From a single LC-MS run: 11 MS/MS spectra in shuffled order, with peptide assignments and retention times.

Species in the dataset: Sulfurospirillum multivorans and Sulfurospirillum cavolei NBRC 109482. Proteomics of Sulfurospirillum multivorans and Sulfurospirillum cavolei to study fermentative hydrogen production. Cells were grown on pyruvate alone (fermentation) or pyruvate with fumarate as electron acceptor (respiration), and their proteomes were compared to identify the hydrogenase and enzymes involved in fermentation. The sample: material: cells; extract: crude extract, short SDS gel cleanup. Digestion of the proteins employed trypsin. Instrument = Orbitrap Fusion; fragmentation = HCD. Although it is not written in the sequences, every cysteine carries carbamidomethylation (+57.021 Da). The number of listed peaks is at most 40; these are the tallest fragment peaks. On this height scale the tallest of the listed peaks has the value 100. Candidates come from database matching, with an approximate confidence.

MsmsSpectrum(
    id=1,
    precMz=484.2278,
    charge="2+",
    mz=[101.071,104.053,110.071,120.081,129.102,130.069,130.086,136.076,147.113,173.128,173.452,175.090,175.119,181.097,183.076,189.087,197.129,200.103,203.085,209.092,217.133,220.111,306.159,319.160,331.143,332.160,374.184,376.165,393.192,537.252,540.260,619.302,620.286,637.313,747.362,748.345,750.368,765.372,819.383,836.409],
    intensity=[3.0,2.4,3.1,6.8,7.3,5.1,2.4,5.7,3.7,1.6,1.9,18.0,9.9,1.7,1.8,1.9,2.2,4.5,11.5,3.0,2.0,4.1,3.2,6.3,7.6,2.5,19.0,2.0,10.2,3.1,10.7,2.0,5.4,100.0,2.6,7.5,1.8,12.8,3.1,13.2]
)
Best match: MAQPFSMR, probability 99%
Assignments: 175.12: y1; 306.16: y2; 393.19: y3; 540.26: y4; 637.31: y5; 319.16: y5^2+; 765.37: y6; 836.41: y7; 203.09: b2; 331.14: b3; 376.17: y3-NH3; 619.30: y5-H2O; 620.29: y5-NH3; 747.36: y6-H2O; 748.35: y6-NH3; 374.18: y6-H2O^2+; 819.38: y7-NH3; 175.09: a2; 200.10: int(AQ); 332.16: int(PFS); 101.07: imm(Q); 104.05: imm(M); 120.08: imm(F)
Eluted at 37.8 min

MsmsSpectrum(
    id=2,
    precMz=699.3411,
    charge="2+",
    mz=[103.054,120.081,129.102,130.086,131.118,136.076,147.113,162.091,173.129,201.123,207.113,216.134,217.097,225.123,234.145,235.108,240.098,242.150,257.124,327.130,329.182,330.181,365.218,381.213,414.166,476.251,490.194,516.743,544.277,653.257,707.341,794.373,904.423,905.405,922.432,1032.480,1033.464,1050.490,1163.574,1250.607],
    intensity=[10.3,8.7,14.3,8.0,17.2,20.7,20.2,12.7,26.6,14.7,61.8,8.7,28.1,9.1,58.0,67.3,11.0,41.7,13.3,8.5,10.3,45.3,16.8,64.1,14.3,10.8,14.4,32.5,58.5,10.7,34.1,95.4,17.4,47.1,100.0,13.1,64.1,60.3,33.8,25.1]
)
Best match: FSLQQSYYFSK, probability 99%
Assignments: 147.11: y1; 234.15: y2; 381.21: y3; 544.28: y4; 707.34: y5; 794.37: y6; 922.43: y7; 1050.49: y8; 1163.57: y9; 1250.61: y10; 235.11: b2; 476.25: b4; 129.10: y1-H2O; 130.09: y1-NH3; 216.13: y2-H2O; 904.42: y7-H2O; 905.41: y7-NH3; 1032.48: y8-H2O; 1033.46: y8-NH3; 516.74: y8-H2O^2+; 217.10: b2-H2O; 330.18: b3-H2O; 207.11: a2; 173.13: int(SL-CO); 201.12: int(SL); 242.15: int(LQ); 257.12: int(QQ); 329.18: int(SLQ); 414.17: int(SYY); 120.08: imm(F); 136.08: imm(Y)
Eluted at 54.6 min

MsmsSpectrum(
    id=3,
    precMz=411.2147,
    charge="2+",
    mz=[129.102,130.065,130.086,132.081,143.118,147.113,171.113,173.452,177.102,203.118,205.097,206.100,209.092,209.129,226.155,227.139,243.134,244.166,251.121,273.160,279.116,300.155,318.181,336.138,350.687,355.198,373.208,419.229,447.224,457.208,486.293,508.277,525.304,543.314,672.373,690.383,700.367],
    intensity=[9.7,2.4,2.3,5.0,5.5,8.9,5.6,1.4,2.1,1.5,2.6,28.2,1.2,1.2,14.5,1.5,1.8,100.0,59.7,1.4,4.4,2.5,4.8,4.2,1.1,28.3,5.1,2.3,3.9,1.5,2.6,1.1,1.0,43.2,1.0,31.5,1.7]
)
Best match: MFGIEPK, probability 99%
Assignments: 147.11: y1; 244.17: y2; 373.21: y3; 486.29: y4; 543.31: y5; 690.38: y6; 279.12: b2; 336.14: b3; 129.10: y1-H2O; 130.09: y1-NH3; 226.16: y2-H2O; 227.14: y2-NH3; 355.20: y3-H2O; 525.30: y5-H2O; 672.37: y6-H2O; 251.12: a2; 143.12: int(GI-CO); 171.11: int(GI); 177.10: int(FG-CO); 205.10: int(FG); 243.13: int(IE); 300.16: int(GIE); 318.18: int(FGI); 447.22: int(FGIE)
Eluted at 39.9 min

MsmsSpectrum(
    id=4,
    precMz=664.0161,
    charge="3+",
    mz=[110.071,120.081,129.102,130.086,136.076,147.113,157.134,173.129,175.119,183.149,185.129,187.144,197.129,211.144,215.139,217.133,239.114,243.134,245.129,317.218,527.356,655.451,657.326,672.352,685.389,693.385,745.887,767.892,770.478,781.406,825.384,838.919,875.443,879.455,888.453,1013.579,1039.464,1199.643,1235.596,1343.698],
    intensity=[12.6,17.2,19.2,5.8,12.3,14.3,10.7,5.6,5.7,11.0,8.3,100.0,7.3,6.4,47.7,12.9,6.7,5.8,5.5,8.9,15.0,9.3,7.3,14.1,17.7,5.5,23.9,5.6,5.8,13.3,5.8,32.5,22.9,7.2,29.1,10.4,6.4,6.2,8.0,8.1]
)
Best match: TIVDAFGSGEGWDKPIGLK, probability 99%
Assignments: 147.11: y1; 317.22: y3; 527.36: y5; 655.45: y6; 770.48: y7; 1013.58: y9; 1199.64: y11; 1343.70: y13; 672.35: y13^2+; 745.89: y14^2+; 781.41: y15^2+; 838.92: y16^2+; 888.45: y17^2+; 215.14: b2; 129.10: y1-H2O; 130.09: y1-NH3; 879.46: y17-H2O^2+; 197.13: b2-H2O; 187.14: a2; 183.15: int(PI-CO); 211.14: int(PI); 120.08: imm(F)
Eluted at 61.6 min

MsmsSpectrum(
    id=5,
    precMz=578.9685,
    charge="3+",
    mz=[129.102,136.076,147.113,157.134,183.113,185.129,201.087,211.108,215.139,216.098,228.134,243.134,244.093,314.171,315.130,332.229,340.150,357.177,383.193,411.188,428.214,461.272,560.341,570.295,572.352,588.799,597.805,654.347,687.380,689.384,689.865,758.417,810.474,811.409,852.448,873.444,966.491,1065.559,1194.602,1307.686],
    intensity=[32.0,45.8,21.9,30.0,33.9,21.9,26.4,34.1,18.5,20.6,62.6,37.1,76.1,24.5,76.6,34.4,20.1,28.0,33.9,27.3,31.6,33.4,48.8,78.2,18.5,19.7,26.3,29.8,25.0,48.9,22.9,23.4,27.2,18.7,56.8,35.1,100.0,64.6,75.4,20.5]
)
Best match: INEAIEVNYEVEGKK, probability 99%
Assignments: 147.11: y1; 332.23: y3; 461.27: y4; 560.34: y5; 689.38: y6; 852.45: y7; 966.49: y8; 1065.56: y9; 1194.60: y10; 597.81: y10^2+; 1307.69: y11; 654.35: y11^2+; 689.87: y12^2+; 811.41: y14^2+; 228.13: b2; 357.18: b3; 428.21: b4; 129.10: y1-H2O; 588.80: y10-H2O^2+; 211.11: b2-NH3; 340.15: b3-NH3; 411.19: b4-NH3; 157.13: int(AI-CO); 185.13: int(AI); 201.09: int(EA); 215.14: int(IE-CO); 216.10: int(NE-CO); 243.13: int(IE); 244.09: int(NE); 314.17: int(EAI); 315.13: int(NEA); 136.08: imm(Y)
Eluted at 37.7 min

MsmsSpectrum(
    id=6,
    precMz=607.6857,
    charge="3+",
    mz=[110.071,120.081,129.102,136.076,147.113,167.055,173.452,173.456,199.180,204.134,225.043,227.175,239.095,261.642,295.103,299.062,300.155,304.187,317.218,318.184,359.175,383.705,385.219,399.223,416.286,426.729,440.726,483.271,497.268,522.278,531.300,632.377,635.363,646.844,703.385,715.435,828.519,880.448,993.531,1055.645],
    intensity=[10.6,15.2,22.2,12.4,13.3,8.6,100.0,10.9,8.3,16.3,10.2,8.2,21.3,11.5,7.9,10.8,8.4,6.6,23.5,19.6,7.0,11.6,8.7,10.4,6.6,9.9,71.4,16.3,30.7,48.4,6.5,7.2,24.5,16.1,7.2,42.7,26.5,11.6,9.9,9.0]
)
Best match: RLDHLMNLIGELVLGK, probability 99%
Assignments: 147.11: y1; 204.13: y2; 317.22: y3; 416.29: y4; 715.44: y7; 828.52: y8; 1055.65: y10; 385.22: b3; 522.28: b4; 261.64: b4^2+; 635.36: b5; 318.18: b5^2+; 383.71: b6^2+; 880.45: b7; 440.73: b7^2+; 993.53: b8; 497.27: b8^2+; 646.84: b11^2+; 703.39: b12^2+; 129.10: y1-H2O; 199.18: int(LI-CO); 227.18: int(LI); 300.16: int(IGE); 359.18: int(LMN); 399.22: int(GELV); 110.07: imm(H)
Eluted at 127.6 min

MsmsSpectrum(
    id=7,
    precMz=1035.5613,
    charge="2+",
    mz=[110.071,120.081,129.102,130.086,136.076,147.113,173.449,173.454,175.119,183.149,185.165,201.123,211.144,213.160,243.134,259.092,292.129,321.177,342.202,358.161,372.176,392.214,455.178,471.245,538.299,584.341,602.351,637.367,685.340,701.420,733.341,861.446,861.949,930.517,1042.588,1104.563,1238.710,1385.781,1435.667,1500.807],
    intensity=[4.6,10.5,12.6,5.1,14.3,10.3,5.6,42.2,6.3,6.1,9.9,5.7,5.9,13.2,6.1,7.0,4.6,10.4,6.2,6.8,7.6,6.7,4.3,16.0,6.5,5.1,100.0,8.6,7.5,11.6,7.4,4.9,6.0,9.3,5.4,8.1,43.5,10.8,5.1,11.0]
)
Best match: VLEEVDFPVNNLVPLASSK, probability 99%
Assignments: 147.11: y1; 321.18: y3; 392.21: y4; 602.35: y6; 701.42: y7; 1042.59: y10; 1238.71: y12; 1385.78: y13; 1500.81: y14; 213.16: b2; 342.20: b3; 471.25: b4; 685.34: b6; 129.10: y1-H2O; 130.09: y1-NH3; 584.34: y6-H2O; 185.17: a2; 183.15: int(PL-CO); 211.14: int(PL); 243.13: int(LE); 259.09: int(EE); 358.16: int(EEV); 372.18: int(LEE); 538.30: int(PVNNL); 637.37: int(PVNNLV); 120.08: imm(F)
Eluted at 77.3 min

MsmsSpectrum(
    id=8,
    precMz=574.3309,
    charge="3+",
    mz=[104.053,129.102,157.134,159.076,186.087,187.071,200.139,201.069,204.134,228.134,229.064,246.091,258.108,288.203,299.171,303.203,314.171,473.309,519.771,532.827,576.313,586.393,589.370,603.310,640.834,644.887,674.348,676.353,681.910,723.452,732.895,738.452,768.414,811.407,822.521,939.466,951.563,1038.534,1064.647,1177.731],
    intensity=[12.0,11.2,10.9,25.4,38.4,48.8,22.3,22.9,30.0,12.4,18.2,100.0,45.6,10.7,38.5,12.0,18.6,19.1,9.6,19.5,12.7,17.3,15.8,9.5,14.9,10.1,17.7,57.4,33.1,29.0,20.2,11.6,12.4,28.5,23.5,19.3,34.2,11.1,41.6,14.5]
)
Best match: MNIGQILEVHLGLVGK, probability 99%
Assignments: 204.13: y2; 303.20: y3; 473.31: y5; 586.39: y6; 723.45: y7; 822.52: y8; 951.56: y9; 1064.65: y10; 532.83: y10^2+; 1177.73: y11; 589.37: y11^2+; 681.91: y13^2+; 738.45: y14^2+; 246.09: b2; 129.10: y1-H2O; 644.89: y12-NH3^2+; 229.06: b2-NH3; 186.09: int(GQ); 200.14: int(NI-CO); 228.13: int(NI); 299.17: int(IGQ); 104.05: imm(M)
Probably mixed in: DAAIAELVQHAADELR (3+), giving 187.07: b2; 258.11: b3; 288.20: y2; 603.31: y5; 674.35: y6; 811.41: y7; 939.47: y8; 1038.53: y9
Eluted at 78.0 min

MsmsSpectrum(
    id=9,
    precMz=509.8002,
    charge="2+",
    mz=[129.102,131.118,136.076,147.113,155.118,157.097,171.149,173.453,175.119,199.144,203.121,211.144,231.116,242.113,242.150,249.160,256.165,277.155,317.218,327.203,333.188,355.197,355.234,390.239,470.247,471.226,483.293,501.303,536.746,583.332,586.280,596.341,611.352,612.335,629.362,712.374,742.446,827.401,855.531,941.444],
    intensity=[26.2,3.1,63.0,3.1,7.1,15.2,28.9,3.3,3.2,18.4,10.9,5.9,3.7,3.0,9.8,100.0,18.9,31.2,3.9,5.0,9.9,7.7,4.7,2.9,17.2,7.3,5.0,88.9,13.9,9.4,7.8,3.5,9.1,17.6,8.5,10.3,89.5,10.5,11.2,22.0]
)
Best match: YILQPSGLK, probability 99%
Assignments: 147.11: y1; 317.22: y3; 501.30: y5; 629.36: y6; 742.45: y7; 855.53: y8; 277.16: b2; 390.24: b3; 129.10: y1-H2O; 483.29: y5-H2O; 242.15: y5-H2O^2+; 611.35: y6-H2O; 612.34: y6-NH3; 249.16: a2; 242.11: int(PSG); 355.20: int(PSGL); 136.08: imm(Y)
Probably mixed in: GVVVVMNDEIHSAR (3+), giving 157.10: b2; 175.12: y1; 256.17: b3; 333.19: y3; 355.23: b4; 470.25: y4; 583.33: y5; 712.37: y6; 827.40: y7; 941.44: y8
Eluted at 40.8 min

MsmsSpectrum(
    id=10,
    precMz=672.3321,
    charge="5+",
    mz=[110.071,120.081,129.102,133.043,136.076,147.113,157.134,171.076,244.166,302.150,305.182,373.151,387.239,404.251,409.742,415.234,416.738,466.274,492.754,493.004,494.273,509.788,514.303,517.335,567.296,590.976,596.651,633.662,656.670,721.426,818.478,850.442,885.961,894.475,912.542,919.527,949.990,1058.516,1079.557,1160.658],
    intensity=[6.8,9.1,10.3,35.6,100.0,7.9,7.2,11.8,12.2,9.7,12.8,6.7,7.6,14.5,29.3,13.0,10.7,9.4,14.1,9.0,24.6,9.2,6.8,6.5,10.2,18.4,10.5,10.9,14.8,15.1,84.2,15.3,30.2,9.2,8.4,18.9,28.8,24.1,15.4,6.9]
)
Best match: DKLHPLQVSWMVHGAAQCGYCTPGFIVSAK, probability 99%
Assignments: 147.11: y1; 305.18: y3; 404.25: y4; 517.34: y5; 721.43: y7; 818.48: y8; 409.74: y8^2+; 919.53: y9; 1079.56: y10; 494.27: b4; 416.74: b7^2+; 466.27: b8^2+; 509.79: b9^2+; 850.44: b15^2+; 567.30: b15^3+; 885.96: b16^2+; 590.98: b16^3+; 949.99: b17^2+; 633.66: b17^3+; 1058.52: b19^2+; 129.10: y1-H2O; 302.15: int(PGF); 415.23: int(PGFI); 514.30: int(PGFIV); 110.07: imm(H); 120.08: imm(F); 133.04: imm(C(cam)); 136.08: imm(Y)
Eluted at 74.7 min

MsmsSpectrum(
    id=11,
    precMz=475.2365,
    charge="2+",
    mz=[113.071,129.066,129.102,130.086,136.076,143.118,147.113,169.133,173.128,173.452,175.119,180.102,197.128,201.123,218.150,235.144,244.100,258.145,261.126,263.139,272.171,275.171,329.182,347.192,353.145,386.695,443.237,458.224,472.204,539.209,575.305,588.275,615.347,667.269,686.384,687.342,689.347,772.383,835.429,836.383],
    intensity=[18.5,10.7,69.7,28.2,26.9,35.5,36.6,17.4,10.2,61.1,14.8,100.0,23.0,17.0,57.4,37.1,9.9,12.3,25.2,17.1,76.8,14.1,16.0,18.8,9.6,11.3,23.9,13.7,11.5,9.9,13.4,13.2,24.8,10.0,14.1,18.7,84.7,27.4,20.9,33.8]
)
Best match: LM[+15.9949]NVEEAK, probability 99%
Assignments: 147.11: y1; 218.15: y2; 347.19: y3; 575.31: y5; 689.35: y6; 836.38: y7; 261.13: b2; 129.10: y1-H2O; 130.09: y1-NH3; 201.12: y2-NH3; 329.18: y3-H2O; 458.22: y4-H2O; 772.38: y7-CH4SO; 197.13: b2-CH4SO; 443.24: p-CH4SO^2+; 472.20: int(NVEE)
Eluted at 19.5 min